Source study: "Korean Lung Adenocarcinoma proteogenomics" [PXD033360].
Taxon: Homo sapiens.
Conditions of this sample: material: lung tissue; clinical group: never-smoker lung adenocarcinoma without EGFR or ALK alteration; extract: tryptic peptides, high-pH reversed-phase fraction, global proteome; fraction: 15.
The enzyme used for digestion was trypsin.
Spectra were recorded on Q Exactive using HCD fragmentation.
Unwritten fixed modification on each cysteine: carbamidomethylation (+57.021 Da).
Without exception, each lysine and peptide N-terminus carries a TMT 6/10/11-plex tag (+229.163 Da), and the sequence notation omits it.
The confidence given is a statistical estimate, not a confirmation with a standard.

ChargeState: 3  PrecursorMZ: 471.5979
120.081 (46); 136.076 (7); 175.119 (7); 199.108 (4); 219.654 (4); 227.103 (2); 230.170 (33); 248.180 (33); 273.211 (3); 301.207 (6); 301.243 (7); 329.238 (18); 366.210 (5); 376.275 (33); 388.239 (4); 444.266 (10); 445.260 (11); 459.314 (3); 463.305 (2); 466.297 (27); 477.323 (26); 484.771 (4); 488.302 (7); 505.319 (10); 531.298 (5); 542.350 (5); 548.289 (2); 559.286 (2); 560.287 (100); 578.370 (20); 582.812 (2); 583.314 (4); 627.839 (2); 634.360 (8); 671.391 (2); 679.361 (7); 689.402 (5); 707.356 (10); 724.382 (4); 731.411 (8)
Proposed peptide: ASGDFQTTK (secure)
Formula: C56[13C]8H103N13[15N]2O20 | Mass error: +0.4 ppm | Explained intensity: 62% | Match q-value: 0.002 | Source protein: Integrin alpha-V (ITGAV, P06756) | Position in protein: 352-360 | Protein's organism: Homo sapiens | Observed mass: 1411.772 Da | Order taken from the database: none
Peak assignments:
120.08,Imm-F
230.17,intact tag
273.21,a1
301.21,b1
376.28,y1
388.24,b2
445.26,b3
459.31,y2-H2O
477.32,y2
560.29,b4
578.37,y3
679.36,a5
689.40,y4-NH3
707.36,b5